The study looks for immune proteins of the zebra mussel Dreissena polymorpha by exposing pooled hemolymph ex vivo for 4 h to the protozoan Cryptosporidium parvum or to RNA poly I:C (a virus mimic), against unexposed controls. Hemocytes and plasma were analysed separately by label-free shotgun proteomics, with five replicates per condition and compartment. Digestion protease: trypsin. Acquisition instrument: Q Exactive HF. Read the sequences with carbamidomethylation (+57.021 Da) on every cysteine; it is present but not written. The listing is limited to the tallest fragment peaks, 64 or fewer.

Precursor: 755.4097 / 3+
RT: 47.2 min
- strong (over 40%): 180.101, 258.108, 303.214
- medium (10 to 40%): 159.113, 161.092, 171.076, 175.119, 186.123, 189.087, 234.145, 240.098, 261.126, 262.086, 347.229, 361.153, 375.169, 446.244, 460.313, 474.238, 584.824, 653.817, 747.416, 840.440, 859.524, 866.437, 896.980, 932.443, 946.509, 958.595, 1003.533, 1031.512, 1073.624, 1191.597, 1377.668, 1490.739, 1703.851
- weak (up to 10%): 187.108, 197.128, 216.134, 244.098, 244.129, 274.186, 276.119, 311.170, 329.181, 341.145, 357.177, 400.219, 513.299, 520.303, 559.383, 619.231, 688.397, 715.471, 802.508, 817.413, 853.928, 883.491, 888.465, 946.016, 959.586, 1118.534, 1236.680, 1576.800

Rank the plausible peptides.
#1 STSVGKKPDQYDVGSGVVLLSK (prob. 99%)

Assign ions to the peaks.
161.092 = a(2), 171.076 = b(2)-H2O, 189.087 = b(2), 216.134 = y(2)-H2O, 234.145 = y(2), 244.129 = SVG internal, 258.108 = b(3)-H2O, 276.119 = b(3), 341.145 = PDQ internal, 347.229 = y(3), 357.177 = b(4)-H2O, 460.313 = y(4), 559.383 = y(5), 619.231 = PDQYD internal, 653.817 = b(12)^2+, 688.397 = b(7), 715.471 = y(7), 802.508 = y(8), 859.524 = y(9), 958.595 = y(10), 1073.624 = y(11), 1191.597 = b(11), 1236.680 = y(12)

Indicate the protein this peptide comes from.
Uncharacterized protein (DPMN_074247, A0A9D3YEM0), residues 227 to 248.

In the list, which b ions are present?
b2, b3, b7, b11 and b12.

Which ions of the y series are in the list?
y2, y3, y4, y5, y7, y8, y9, y10, y11 and y12.